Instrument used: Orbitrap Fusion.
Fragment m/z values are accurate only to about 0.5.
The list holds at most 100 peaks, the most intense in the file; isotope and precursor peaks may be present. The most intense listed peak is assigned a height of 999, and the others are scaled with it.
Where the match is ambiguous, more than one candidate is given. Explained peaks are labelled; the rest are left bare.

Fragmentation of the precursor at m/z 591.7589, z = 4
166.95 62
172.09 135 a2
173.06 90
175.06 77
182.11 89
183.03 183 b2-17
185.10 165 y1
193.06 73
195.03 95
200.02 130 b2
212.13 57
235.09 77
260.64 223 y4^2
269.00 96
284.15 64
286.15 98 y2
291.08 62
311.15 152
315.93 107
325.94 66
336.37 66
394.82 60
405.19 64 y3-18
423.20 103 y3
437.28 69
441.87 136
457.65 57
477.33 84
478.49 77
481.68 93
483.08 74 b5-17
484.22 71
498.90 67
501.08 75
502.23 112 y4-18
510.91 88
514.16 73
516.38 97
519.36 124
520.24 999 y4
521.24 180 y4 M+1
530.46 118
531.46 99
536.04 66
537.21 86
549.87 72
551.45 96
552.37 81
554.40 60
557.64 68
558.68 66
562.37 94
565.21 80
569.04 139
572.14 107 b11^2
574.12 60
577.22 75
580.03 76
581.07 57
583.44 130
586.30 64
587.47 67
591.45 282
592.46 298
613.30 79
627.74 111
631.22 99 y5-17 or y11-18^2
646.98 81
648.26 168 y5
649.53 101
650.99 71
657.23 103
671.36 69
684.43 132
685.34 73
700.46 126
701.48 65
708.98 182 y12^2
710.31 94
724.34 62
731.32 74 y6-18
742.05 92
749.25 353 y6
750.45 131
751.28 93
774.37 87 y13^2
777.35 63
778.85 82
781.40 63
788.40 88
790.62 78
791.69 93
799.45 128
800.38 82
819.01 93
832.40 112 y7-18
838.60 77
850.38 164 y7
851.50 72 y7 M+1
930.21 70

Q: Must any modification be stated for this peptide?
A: Yes. Mods: a heavy SILAC label on R21.

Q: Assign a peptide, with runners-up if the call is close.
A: QAQGDSTEMHGENETTQPHTR(+10)
ID confidence: 0.99

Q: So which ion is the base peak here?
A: Peak m/z 520.24 -> y4: the last 4 residues (PHTR), charge 1+.

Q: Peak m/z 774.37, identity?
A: That peak, m/z 774.37, is y13^2: the last 13 residues (MHGENETTQPHTR), charge 2+.

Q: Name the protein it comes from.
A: E3 ubiquitin-protein ligase RNF6 (RNF6, Q9Y252), residues 541 to 561.

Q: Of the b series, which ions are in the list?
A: b2 and b11.